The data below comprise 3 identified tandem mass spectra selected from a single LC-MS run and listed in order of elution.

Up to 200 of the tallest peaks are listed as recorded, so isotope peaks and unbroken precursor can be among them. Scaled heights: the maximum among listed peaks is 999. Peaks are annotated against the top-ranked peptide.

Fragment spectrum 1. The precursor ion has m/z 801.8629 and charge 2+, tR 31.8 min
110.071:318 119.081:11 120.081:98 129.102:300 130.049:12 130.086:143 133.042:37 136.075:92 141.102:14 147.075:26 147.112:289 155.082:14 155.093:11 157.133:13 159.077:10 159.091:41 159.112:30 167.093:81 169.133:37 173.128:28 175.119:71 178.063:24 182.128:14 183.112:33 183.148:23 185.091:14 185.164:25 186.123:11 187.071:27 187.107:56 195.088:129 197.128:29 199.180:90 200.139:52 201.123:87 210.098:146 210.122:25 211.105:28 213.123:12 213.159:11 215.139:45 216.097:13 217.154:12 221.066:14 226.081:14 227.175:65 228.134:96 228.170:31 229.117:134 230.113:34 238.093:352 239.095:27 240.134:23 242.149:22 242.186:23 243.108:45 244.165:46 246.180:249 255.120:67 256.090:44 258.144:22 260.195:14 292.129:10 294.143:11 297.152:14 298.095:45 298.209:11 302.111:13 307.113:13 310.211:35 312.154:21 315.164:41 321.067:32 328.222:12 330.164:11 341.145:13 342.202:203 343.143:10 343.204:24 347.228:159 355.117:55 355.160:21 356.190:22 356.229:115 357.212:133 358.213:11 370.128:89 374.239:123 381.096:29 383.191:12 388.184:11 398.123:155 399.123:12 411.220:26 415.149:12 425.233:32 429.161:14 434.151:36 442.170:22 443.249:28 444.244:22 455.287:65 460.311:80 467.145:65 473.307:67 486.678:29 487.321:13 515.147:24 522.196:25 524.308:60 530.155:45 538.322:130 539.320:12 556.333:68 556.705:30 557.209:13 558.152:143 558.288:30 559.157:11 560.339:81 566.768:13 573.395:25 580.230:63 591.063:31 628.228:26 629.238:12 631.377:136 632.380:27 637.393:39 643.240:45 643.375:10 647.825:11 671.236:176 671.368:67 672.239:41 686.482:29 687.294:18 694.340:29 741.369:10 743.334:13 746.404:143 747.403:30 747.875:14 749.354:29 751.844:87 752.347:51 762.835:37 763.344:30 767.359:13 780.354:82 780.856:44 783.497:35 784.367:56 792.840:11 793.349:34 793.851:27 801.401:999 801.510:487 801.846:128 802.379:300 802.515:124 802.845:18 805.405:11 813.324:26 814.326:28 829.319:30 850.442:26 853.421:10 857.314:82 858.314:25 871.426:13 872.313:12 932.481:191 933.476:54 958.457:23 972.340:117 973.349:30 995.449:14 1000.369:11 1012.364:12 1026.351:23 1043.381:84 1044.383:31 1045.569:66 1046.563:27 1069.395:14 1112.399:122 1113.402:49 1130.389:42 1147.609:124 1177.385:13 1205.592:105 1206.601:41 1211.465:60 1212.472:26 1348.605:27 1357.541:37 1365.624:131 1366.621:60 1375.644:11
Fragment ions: 147.112 y1, 246.180 y2, 374.239 y3, 473.307 y4, 560.339 y5, 631.377 y6, 746.404 y7, 932.481 y8, 1045.569 y9, 1205.592 y10, 1365.624 y11, 751.844 y12^2, 238.093 b2, 398.123 b3, 558.152 b4, 671.236 b5, 857.314 b6, 429.161 b6^2, 972.340 b7, 486.678 b7^2, 1043.381 b8, 522.196 b8^2, 1357.541 b11, 129.102 y1-H2O, 130.086 y1-NH3, 228.170 y2-H2O, 356.229 y3-H2O, 357.212 y3-NH3, 1348.605 y11-NH3, 743.334 y12-NH3^2, 1112.399 b9-H2O, 556.705 b9-H2O^2, 1211.465 b10-H2O, 210.098 a2, 370.128 a3, 530.155 a4, 643.240 a5, 829.319 a6, 793.349 precursor-NH3^2, 159.077 internal AS, 159.112 internal SV-CO, 187.071 internal DA, 187.107 internal SV, 200.139 internal VQ-CO, 228.134 internal VQ, 240.134 internal ASV-H2O, 258.144 internal ASV, 298.095 internal HC[+57.0215], 302.111 internal WD, 315.164 internal SVQ, 321.067 internal C[+57.0215]C[+57.0215], 434.151 internal C[+57.0215]C[+57.0215]L, 110.071 Imm-H, 133.042 Imm-C(cam), 159.091 Imm-W, 239.095 b2 isotope, 358.213 y3-NH3 isotope, 399.123 b3 isotope, 557.209 b9-H2O^2 isotope, 559.157 b4 isotope, 632.380 y6 isotope, 672.239 b5 isotope, 747.403 y7 isotope, 752.347 y12^2 isotope, 793.851 precursor-NH3^2 isotope, 858.314 b6 isotope, 973.349 b7 isotope, 1044.383 b8 isotope, 1046.563 y9 isotope, 1113.402 b9-H2O isotope, 1206.601 y10 isotope, 1212.472 b10-H2O isotope, 1366.621 y11 isotope
Call: [+43.0058]-GHC[+57.0215]C[+57.0215]LWDASVQVK
Confidence in the match: 99%
Other possibilities: -
Source protein: Uromodulin (UMOD, P07911); Residues: 253-265; Taxon: Homo sapiens

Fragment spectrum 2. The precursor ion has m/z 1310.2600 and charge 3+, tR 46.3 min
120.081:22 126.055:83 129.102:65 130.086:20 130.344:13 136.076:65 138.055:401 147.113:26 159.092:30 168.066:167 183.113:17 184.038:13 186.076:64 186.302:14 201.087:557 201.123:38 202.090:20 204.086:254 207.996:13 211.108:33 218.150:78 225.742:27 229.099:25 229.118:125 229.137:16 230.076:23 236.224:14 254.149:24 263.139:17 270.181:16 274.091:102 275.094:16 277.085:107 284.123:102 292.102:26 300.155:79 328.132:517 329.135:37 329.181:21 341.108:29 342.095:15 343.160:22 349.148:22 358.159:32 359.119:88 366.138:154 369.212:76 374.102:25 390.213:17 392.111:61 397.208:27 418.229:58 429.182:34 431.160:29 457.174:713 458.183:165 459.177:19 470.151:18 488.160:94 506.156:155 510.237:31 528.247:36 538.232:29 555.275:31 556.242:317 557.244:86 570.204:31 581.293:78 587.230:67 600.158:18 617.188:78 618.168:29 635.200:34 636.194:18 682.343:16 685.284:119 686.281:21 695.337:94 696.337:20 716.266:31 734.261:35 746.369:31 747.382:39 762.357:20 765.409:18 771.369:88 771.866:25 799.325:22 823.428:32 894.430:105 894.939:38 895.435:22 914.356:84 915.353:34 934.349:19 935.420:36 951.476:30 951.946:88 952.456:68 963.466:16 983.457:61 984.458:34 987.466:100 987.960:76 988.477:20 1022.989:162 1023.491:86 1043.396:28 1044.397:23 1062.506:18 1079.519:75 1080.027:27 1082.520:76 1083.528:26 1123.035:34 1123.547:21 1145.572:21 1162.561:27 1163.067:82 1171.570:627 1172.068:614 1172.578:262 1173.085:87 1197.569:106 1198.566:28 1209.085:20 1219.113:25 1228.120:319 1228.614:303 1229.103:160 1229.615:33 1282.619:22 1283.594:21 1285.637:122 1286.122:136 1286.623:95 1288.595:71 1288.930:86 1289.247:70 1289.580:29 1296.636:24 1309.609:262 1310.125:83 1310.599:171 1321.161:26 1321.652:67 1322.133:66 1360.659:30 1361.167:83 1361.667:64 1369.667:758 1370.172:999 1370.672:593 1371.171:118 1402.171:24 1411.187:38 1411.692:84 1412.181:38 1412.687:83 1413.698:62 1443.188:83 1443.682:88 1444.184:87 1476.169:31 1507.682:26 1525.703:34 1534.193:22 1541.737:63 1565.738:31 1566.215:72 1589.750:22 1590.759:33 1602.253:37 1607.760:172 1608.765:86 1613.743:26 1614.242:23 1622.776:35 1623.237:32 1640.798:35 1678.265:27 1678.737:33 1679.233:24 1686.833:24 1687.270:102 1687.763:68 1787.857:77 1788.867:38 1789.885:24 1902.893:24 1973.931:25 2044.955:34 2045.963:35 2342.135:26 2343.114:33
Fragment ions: 147.113 y1, 218.150 y2, 418.229 y4, 581.293 y5, 695.337 y6, 823.428 y7, 983.457 y8, 1082.520 y9, 1197.569 y10, 1541.737 y13, 771.369 y13^2, 1640.798 y14, 1787.857 y15, 894.430 y15^2, 1902.893 y16, 951.946 y16^2, 1973.931 y17, 987.466 y17^2, 2044.955 y18, 1022.989 y18^2, 1079.519 y19^2, 1123.035 y20^2, 2342.135 y21, 1171.570 y21^2, 1228.120 y22^2, 1285.637 y23^2, 1321.161 y24^2, 1369.667 y25^2, 1678.737 y30^2, 129.102 y1-H2O, 130.086 y1-NH3, 201.123 y2-NH3, 329.181 y3-H2O, 762.357 y13-H2O^2, 1622.776 y14-H2O, 1162.561 y21-H2O^2, 1163.067 y21-NH3^2, 1219.113 y22-H2O^2, 1360.659 y25-H2O^2, 1361.167 y25-NH3^2, 799.325 b7-NH3, 914.356 b8-NH3, 1043.396 b9-NH3, 284.123 internal PAD, 300.155 internal AEV, 341.108 internal END-H2O, 343.160 internal VEN, 349.148 internal NYA, 358.159 internal EVE, 359.119 internal END, 369.212 internal PSLA, 397.208 internal PADL, 429.182 internal EMPA, 488.160 internal ENDE, 555.275 internal PSLAAD, 120.081 Imm-F, 136.076 Imm-Y, 696.337 y6 isotope, 771.866 y13^2 isotope, 894.939 y15^2 isotope, 895.435 y15^2 2nd isotope, 915.353 b8-NH3 isotope, 952.456 y16^2 isotope, 984.458 y8 isotope, 987.960 y17^2 isotope, 1023.491 y18^2 isotope, 1044.397 b9-NH3 isotope, 1080.027 y19^2 isotope, 1083.528 y9 isotope, 1123.547 y20^2 isotope, 1172.068 y21^2 isotope, 1172.578 y21^2 2nd isotope, 1173.085 y21^2 3rd isotope, 1198.566 y10 isotope, 1228.614 y22^2 isotope, 1321.652 y24^2 isotope, 1361.667 y25-NH3^2 isotope, 1370.172 y25^2 isotope, 1370.672 y25^2 2nd isotope, 1371.171 y25^2 3rd isotope, 1679.233 y30^2 isotope, 1788.867 y15 isotope, 1789.885 y15 2nd isotope, 2045.963 y18 isotope
Call: C[+57.0215]IAEVENDEMPADLPSLAADFVESKDVC[+57.0215]KNYAEAK
Confidence in the match: 90%
Other possibilities: -
Source protein: Albumin (ALB, P02768); Residues: 313-347; Taxon: Homo sapiens

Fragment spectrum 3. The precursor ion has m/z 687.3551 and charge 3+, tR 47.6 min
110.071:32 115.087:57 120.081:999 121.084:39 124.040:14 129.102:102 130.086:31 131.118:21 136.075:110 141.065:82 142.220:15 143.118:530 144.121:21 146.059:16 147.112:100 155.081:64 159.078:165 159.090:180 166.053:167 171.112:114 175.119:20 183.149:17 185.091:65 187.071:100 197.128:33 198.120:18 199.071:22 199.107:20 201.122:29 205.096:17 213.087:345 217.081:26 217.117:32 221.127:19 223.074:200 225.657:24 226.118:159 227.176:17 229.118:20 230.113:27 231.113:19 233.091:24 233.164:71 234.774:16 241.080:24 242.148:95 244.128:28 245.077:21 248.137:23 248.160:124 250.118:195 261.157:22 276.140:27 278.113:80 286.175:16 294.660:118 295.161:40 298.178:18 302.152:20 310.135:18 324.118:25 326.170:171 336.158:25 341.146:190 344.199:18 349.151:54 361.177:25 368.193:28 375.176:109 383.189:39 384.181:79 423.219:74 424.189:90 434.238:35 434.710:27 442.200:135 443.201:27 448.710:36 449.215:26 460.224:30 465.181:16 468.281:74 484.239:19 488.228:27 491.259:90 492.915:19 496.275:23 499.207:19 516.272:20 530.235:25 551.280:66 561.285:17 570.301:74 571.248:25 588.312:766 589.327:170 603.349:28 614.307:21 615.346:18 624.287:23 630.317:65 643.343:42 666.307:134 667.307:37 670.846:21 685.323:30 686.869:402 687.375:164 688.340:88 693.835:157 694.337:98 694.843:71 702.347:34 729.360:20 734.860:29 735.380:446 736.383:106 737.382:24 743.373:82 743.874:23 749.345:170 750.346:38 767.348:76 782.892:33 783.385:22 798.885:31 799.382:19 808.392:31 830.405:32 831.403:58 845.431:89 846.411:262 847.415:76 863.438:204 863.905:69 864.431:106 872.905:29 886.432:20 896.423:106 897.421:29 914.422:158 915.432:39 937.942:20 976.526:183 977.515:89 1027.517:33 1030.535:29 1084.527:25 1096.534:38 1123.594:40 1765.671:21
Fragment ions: 147.112 y1, 248.160 y2, 434.238 y3, 491.259 y4, 588.312 y5, 294.660 y5^2, 735.380 y6, 368.193 y6^2, 863.438 y7, 976.526 y8, 1123.594 y9, 782.892 y13^2, 171.112 b2, 383.189 b4, 496.275 b5, 1084.527 b10, 129.102 y1-H2O, 130.086 y1-NH3, 570.301 y5-H2O, 845.431 y7-H2O, 846.411 y7-NH3, 423.219 y7-H2O^2, 143.118 a2, 468.281 a5, 155.081 internal PG, 185.091 internal PD-CO, 199.071 internal DT-H2O, 201.122 internal DL-CO, 213.087 internal PD, 217.081 internal DT, 226.118 internal PQ, 229.118 internal DL, 233.164 internal FI-CO, 242.148 internal IQ, 261.157 internal FI, 326.170 internal IPD, 341.146 internal PQD, 488.228 internal FPGW, 551.280 internal PDLPQ, 666.307 internal PDLPQD, 702.347 internal PQDTFI, 120.081 Imm-F, 159.090 Imm-W, 121.084 Imm-F isotope, 144.121 a2 isotope, 295.161 y5^2 isotope, 667.307 internal PDLPQD isotope, 736.383 y6 isotope, 737.382 y6 2nd isotope, 847.415 y7-NH3 isotope
Call: GIPDLPQDTFIQFPGWTK
Confidence in the match: 99%
Other possibilities: -
Source protein: Beta-galactosidase (GLB1, P16278); Residues: 561-578; Taxon: Homo sapiens

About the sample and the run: Species of origin: Homo sapiens. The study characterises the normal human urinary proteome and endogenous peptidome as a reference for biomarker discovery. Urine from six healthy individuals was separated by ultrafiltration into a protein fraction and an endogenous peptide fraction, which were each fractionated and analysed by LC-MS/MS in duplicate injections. Sample conditions: material: urine; clinical group: healthy; extract: protein fraction (ultrafiltration retentate, digested); fraction: fraction 3-5; method: LC-MS/MS, Q Exactive. Fragmentation used: HCD.